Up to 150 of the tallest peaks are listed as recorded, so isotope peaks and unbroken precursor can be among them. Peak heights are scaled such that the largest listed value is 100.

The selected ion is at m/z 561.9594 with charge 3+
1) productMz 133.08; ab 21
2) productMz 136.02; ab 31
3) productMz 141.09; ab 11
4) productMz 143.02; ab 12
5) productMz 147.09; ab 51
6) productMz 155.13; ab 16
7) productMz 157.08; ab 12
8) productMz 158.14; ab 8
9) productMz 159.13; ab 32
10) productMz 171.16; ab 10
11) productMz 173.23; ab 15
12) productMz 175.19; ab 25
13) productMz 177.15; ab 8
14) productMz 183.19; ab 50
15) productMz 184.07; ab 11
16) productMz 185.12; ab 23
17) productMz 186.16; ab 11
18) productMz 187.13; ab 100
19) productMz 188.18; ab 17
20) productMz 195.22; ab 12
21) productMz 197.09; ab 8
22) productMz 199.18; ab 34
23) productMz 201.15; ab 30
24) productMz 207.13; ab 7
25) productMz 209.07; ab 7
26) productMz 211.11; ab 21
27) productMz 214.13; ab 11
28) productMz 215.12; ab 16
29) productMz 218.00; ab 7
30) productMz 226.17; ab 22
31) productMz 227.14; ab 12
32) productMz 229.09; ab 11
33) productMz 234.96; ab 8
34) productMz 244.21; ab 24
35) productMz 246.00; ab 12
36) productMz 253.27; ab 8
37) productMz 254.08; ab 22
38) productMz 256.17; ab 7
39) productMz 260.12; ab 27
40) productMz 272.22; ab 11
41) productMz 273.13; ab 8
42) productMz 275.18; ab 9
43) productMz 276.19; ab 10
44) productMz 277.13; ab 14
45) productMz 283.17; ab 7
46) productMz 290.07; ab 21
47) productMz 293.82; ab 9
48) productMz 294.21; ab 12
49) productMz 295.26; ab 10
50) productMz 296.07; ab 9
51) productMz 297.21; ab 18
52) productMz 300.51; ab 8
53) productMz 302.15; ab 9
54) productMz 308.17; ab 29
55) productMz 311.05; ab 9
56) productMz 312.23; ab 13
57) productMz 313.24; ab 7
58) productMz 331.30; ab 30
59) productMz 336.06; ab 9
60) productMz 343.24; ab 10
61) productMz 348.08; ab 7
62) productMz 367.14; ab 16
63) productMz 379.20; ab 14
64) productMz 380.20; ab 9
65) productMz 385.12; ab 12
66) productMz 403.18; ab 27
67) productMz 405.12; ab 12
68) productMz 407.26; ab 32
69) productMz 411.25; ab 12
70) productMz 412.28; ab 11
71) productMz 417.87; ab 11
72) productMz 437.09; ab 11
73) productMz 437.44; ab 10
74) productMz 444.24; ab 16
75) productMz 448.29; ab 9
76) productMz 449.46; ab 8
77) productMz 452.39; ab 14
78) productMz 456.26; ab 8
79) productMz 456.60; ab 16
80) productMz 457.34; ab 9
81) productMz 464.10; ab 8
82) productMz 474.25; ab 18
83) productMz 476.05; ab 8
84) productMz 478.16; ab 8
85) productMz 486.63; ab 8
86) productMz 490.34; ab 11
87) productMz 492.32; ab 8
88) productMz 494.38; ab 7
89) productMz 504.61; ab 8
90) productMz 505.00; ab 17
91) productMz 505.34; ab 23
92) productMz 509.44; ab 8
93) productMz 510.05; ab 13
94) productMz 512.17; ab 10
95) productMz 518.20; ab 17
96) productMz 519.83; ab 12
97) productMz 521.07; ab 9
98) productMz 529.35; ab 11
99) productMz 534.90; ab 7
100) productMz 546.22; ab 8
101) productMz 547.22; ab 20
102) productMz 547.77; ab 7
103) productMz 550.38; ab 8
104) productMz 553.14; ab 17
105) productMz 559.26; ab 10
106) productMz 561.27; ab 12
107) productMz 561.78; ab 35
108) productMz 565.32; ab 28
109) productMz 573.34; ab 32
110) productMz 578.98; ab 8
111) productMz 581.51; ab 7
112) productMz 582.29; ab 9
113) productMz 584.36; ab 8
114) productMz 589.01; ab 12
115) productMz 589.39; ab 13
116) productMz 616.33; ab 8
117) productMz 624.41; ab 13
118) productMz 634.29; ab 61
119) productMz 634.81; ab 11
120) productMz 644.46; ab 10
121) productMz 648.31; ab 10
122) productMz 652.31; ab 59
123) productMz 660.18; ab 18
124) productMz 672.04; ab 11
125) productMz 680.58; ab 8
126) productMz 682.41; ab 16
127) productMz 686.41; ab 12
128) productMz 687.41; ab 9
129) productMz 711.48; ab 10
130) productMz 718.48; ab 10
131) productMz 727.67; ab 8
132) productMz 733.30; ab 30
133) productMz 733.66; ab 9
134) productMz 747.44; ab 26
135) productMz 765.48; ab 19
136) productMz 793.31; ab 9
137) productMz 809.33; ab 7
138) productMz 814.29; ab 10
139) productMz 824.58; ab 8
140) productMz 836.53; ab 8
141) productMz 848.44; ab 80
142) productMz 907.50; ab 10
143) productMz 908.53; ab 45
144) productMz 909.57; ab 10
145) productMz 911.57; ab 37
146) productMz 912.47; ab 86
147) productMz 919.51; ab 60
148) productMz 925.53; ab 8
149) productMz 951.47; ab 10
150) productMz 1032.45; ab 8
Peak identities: y7 848.44; b7-H2O 634.29; y8 919.51; b7 652.31; y1 147.09; b4 407.26; y5 573.34; y3 331.30; y6 733.30; b3 308.17; b6 565.32; y2 260.12; b8 765.48; y4 444.24; b2 171.16; b10 951.47; b9 836.53; y9 1032.45; b5 494.38; b6 2+ 283.17
Suggested sequence: LGHVSASLADC[Carbamidomethyl]ELAIK (secure)
PTMs: carbamidomethylation on C11
Chemical formula: C72H122N20O24S
Monoisotopic mass: 1682.8662 Da
Intensity explained: 24%
Source protein: Uncharacterized protein (AB1Y20_004195, A0AB34J706)
Residues: 190-205
Observed mass: 1682.856 Da
Order not fixed by the main ion series: L1-G2

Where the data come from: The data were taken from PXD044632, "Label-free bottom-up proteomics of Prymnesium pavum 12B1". The specimen is from Prymnesium parvum. Conditions of this sample: strain: 12B1; material: lyophilized cell pellet; extract: tryptic peptides (urea/SDS lysate). Protease for the digest: trypsin. Data were collected with HCD fragmentation on Orbitrap Fusion. Fragment m/z values are accurate only to about 0.5.